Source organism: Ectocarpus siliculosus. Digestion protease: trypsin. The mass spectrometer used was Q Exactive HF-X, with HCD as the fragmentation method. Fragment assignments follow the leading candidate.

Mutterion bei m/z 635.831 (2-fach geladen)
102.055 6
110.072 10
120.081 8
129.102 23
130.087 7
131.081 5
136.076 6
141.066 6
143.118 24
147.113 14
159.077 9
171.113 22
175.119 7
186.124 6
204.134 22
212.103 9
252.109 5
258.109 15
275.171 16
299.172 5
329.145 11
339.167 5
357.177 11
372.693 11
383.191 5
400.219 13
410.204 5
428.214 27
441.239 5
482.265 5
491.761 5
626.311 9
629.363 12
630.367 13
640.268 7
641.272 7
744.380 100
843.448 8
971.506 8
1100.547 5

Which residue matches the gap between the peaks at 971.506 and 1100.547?
The spacing of 129.041 matches glutamate (E), whose residue mass is 129.043.

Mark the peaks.
175.119: y1; 744.380: y7; 372.693: y7 2+; 843.448: y8; 971.506: y10; 1100.547: y11; 171.113: b2; 357.177: b4; 428.214: b5; 339.167: b4-H2O; 410.204: b5-H2O; 143.118: a2; 400.219: a5; 212.103: int. GPG; 258.109: int. EGA; 102.055: imm(E); 120.081: imm(F)

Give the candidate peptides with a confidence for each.
AVEGAVPGPGNFR [99%]

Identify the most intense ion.
m/z 744.380 represents y7, namely the last 7 residues (PGPGNFR), charge 1+.

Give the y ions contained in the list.
y1, y7, y8, y10 and y11.

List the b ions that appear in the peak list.
b2, b4 and b5.